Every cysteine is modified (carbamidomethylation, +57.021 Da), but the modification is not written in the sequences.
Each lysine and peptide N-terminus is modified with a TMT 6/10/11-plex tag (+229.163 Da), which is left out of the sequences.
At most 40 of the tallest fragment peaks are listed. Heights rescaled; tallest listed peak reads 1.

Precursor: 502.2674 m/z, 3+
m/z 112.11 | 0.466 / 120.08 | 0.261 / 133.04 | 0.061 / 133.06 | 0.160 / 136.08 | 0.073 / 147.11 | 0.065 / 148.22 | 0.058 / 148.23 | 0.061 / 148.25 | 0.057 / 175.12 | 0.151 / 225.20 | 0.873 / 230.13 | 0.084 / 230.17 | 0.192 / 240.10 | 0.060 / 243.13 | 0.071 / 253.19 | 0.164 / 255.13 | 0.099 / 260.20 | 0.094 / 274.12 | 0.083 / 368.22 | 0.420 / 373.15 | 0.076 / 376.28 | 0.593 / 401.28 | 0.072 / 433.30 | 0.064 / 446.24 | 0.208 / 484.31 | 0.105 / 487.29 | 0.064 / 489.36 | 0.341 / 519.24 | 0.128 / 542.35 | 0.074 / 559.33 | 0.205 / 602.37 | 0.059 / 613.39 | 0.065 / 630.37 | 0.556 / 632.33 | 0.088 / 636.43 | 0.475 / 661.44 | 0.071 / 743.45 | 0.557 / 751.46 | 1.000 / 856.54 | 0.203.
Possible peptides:
1. TDLALILCAGDN (0.99)
Modified residues: only the fixed ones; Elemental formula: C61[13C]4H110N15[15N]O22S; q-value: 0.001; Taxon: Felis catus; Stretches of unproven order: T1-D2, L7-D11
Interpreted peaks:
m/z 112.11 | 0.466 <unassigned> / 120.08 | 0.261 <unassigned> / 133.04 | 0.061 <imm(C(cam))> / 133.06 | 0.160 <y1> / 136.08 | 0.073 <unassigned> / 147.11 | 0.065 <unassigned> / 148.22 | 0.058 <unassigned> / 148.23 | 0.061 <unassigned> / 148.25 | 0.057 <unassigned> / 175.12 | 0.151 <unassigned> / 225.20 | 0.873 <unassigned> / 230.13 | 0.084 <unassigned> / 230.17 | 0.192 <cleaved tag> / 240.10 | 0.060 <unassigned> / 243.13 | 0.071 <unassigned> / 253.19 | 0.164 <unassigned> / 255.13 | 0.099 <unassigned> / 260.20 | 0.094 <unassigned> / 274.12 | 0.083 <unassigned> / 368.22 | 0.420 <unassigned> / 373.15 | 0.076 <unassigned> / 376.28 | 0.593 <unassigned> / 401.28 | 0.072 <unassigned> / 433.30 | 0.064 <unassigned> / 446.24 | 0.208 <b2> / 484.31 | 0.105 <unassigned> / 487.29 | 0.064 <unassigned> / 489.36 | 0.341 <unassigned> / 519.24 | 0.128 <unassigned> / 542.35 | 0.074 <unassigned> / 559.33 | 0.205 <b3> / 602.37 | 0.059 <a4> / 613.39 | 0.065 <unassigned> / 630.37 | 0.556 <b4> / 632.33 | 0.088 <unassigned> / 636.43 | 0.475 <unassigned> / 661.44 | 0.071 <unassigned> / 743.45 | 0.557 <b5> / 751.46 | 1.000 <unassigned> / 856.54 | 0.203 <b6>.

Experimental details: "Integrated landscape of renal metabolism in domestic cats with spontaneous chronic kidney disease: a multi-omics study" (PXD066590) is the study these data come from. The analysed material came from Felis catus. Tissue bead-beaten in RIPA, spiked with beta-lactoglobulin, reduced, alkylated, acetone precipitated, trypsin/Lys-C digested, TMT 6-plex labelled, pooled, RP and SCX cleaned; nanoLC-MS/MS on Orbitrap Fusion Lumos, three injections per TMT set. Experimental condition: material: kidney cortex. The proteins underwent trypsin digestion. Which instrument? Orbitrap Fusion Lumos.